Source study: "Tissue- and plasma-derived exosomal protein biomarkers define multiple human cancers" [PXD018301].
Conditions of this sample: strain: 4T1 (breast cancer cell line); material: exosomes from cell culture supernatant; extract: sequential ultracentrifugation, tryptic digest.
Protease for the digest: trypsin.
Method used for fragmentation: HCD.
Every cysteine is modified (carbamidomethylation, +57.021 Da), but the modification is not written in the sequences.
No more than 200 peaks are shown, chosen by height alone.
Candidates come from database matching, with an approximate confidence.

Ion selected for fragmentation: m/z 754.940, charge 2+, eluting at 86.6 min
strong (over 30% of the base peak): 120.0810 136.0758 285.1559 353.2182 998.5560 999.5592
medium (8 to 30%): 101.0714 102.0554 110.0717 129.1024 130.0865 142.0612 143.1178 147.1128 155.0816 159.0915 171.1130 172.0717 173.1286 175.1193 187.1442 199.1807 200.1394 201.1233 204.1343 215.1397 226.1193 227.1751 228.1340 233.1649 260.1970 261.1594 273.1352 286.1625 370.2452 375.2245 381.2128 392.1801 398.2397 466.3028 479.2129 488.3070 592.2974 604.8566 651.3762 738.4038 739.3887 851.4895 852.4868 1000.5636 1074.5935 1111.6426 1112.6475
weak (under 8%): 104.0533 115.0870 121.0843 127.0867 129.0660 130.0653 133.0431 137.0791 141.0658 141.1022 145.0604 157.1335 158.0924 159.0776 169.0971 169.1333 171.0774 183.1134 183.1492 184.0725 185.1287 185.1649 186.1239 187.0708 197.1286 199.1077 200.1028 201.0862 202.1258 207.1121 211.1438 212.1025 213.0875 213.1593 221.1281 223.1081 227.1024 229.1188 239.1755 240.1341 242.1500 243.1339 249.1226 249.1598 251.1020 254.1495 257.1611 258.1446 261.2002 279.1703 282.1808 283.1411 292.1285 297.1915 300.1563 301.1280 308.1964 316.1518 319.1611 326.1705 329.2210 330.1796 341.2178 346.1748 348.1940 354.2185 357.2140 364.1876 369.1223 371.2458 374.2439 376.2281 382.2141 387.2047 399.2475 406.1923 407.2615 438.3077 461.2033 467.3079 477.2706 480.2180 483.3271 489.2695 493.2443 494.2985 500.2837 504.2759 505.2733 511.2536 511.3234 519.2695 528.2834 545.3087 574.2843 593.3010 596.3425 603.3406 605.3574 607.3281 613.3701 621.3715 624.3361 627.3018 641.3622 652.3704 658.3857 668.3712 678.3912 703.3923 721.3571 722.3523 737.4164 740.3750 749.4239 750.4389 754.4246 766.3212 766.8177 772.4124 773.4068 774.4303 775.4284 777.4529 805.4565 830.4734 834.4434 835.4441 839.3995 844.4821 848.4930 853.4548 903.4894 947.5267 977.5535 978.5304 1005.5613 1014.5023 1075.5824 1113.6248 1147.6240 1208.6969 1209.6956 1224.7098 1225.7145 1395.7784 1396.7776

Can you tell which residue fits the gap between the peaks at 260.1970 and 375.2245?
A gap of 115.0275 fits aspartate (D), residue mass 115.0269.

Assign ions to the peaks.
147.1128 y1; 260.1970 y2; 375.2245 y3; 488.3070 y4; 651.3762 y5; 738.4038 y6; 851.4895 y7; 998.5560 y8; 1111.6426 y9; 1395.7784 y12; 171.1130 b2; 285.1559 b3; 398.2397 b4; 511.3234 b5; 129.1024 y1-H2O; 130.0865 y1-NH3; 357.2140 y3-H2O; 381.2128 b4-NH3; 494.2985 b5-NH3; 641.3622 b6-NH3; 143.1178 a2; 257.1611 a3; 370.2452 a4; 483.3271 a5; 172.0717 internal GN; 173.1286 internal LS-CO; 183.1134 internal LS-H2O; 199.1807 internal LL-CO; 200.1394 internal NL-CO; 201.1233 internal LS; 223.1081 internal SY-CO; 227.1751 internal LL; 228.1340 internal NL; 229.1188 internal LD; 233.1649 internal LF-CO; 251.1020 internal SY; 261.1594 internal LF; 330.1796 internal FLS-H2O; 341.2178 internal NLL; 346.1748 internal LSY-H2O; 348.1940 internal FLS; 364.1876 internal LSY; 374.2439 internal LLF; 392.1801 internal YLD; 477.2706 internal LSYL; 479.2129 internal SYLD; 511.2536 internal FLSY; 120.0810 imm F; 136.0758 imm Y; 121.0843 imm F M+1; 137.0791 imm Y M+1; 202.1258 internal LS M+1; 261.2002 y2 M+1; 286.1625 b3 M+1; 371.2458 a4 M+1; 376.2281 y3 M+1; 382.2141 b4-NH3 M+1; 480.2180 internal SYLD M+1; 852.4868 y7 M+1; 999.5592 y8 M+1; 1000.5636 y8 M+2; 1112.6475 y9 M+1; 1396.7776 y12 M+1

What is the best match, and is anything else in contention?
IGNLLFLSYLDIK (confidence 99%)

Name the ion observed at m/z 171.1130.
The signal at m/z 171.1130 is annotated b2: the first 2 residues (IG), charge 1+.

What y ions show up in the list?
y1, y2, y3, y4, y5, y6, y7, y8, y9 and y12.

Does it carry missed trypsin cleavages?
There are none.

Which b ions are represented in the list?
b2, b3, b4 and b5.